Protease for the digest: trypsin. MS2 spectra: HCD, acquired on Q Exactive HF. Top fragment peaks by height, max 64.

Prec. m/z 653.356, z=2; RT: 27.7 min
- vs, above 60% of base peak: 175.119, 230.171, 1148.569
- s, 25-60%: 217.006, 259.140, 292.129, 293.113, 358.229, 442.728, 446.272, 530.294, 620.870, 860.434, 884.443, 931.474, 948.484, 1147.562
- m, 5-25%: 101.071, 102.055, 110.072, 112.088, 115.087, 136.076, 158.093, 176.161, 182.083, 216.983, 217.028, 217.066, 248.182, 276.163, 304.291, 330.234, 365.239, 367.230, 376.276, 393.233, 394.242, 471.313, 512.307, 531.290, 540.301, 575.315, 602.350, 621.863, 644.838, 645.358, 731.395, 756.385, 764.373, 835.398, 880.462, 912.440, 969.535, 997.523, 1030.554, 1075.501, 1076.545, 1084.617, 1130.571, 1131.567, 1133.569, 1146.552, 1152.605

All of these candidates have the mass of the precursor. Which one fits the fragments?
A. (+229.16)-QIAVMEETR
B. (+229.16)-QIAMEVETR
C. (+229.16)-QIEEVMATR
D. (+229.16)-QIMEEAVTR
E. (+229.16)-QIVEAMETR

D. b and y ion matches: 8 for A, 8 for B, 7 for C, 13 for D and 7 for E.

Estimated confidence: 99%
What each peak is:
- y1, 175.119
- y2, 276.163
- y4, 446.272
- y5, 575.315
- y7, 835.398
- y8, 948.484
- b1, 358.229
- b2, 471.313
- b3, 602.350
- b4, 731.395
- b5, 860.434
- b6, 931.474
- b7, 1030.554
- y1-NH3, 158.093
- y2-NH3, 259.140
- a1, 330.234
- p-NH3++, 644.838
- imm(Q), 101.071
- imm(E), 102.055
- imm(R-NH3), 112.088
- tag ion, 230.171